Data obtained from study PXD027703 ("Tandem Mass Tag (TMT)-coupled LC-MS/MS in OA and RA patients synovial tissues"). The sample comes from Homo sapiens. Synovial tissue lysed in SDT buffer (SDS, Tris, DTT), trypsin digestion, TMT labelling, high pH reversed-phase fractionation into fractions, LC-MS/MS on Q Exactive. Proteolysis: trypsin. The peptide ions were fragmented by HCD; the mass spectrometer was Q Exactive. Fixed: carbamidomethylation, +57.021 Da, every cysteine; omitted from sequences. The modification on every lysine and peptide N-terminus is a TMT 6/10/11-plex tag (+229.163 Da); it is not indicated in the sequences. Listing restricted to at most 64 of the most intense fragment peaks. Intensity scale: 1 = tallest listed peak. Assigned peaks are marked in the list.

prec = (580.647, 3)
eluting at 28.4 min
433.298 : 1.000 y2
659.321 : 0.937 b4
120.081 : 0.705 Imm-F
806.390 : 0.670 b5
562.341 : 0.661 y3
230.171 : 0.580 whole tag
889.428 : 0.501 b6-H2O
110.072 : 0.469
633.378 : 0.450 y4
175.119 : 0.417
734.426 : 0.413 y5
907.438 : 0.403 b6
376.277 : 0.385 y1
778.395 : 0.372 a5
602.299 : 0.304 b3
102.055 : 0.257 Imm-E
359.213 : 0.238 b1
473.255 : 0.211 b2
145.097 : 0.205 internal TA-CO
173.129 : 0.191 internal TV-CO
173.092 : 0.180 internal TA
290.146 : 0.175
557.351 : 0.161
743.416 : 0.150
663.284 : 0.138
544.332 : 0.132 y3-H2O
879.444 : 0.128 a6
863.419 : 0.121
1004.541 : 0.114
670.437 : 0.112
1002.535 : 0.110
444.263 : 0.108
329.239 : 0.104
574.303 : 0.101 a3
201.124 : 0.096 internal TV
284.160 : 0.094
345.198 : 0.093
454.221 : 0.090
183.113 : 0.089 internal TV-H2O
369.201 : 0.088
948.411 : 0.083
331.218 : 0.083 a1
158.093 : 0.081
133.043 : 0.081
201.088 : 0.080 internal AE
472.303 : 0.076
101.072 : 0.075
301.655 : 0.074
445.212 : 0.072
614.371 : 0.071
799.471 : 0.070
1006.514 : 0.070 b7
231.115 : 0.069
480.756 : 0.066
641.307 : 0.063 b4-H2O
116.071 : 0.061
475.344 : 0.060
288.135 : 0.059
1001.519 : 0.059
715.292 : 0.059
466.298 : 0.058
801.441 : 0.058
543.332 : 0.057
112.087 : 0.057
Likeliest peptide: ENEGFTVTAEGK (firm)
Calculated mass: 1738.9143 Da; Intensity explained: 71%; Backbone bonds with an ion: 11 of 11; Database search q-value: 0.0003; Protein match: Complement C3 (C3, P01024)